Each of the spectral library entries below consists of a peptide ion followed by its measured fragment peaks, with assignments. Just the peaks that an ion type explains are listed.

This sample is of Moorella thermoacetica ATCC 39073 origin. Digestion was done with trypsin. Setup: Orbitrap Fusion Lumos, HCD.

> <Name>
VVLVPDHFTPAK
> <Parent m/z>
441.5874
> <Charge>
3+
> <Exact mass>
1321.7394
m=110.071 i=5 [immonium H]
m=120.081 i=15 [immonium F]
m=129.103 i=12 [y1-H2O]
m=130.087 i=10 [y1-NH3]
m=147.113 i=16 [y1]
m=169.133 i=2 [int(VP-CO)]
m=171.149 i=100 [a2]
m=185.165 i=63 [int(VL-CO)]
m=197.129 i=2 [int(VP)]
m=199.144 i=36 [b2]
m=201.124 i=3 [y2-NH3]
m=213.087 i=9 [int(PD)]
m=213.160 i=31 [int(VL)]
m=218.150 i=5 [y2]
m=225.099 i=2 [int(DH-CO)]
m=231.113 i=7 [int(FT-H2O)]
m=249.123 i=9 [int(FT)]
m=253.093 i=2 [int(DH)]
m=285.135 i=2 [int(HF)]
m=297.192 i=2 [y3-H2O]
m=312.228 i=8 [b3]
m=315.203 i=24 [y3]
m=350.146 i=9 [int(PDH)]
m=350.693 i=18 [y6(2+)]
m=386.184 i=4 [int(HFT)]
m=399.201 i=5 [y7-H2O(2+)]
m=399.696 i=4 [y7-NH3(2+)]
m=408.208 i=11 [y7(2+)]
m=416.252 i=13 [y4]
m=447.727 i=37 [y8-H2O(2+)]
m=456.733 i=76 [y8(2+)]
m=501.208 i=6 [int(DHFT)]
m=506.269 i=5 [y9(2+)]
m=545.310 i=5 [y5-H2O]
m=563.320 i=19 [y5]
m=598.262 i=16 [int(PDHFT)]
m=682.370 i=3 [y6-H2O]
m=700.378 i=24 [y6]
m=815.405 i=26 [y7]
m=894.448 i=12 [y8-H2O]
m=912.458 i=62 [y8]
Probability: 99%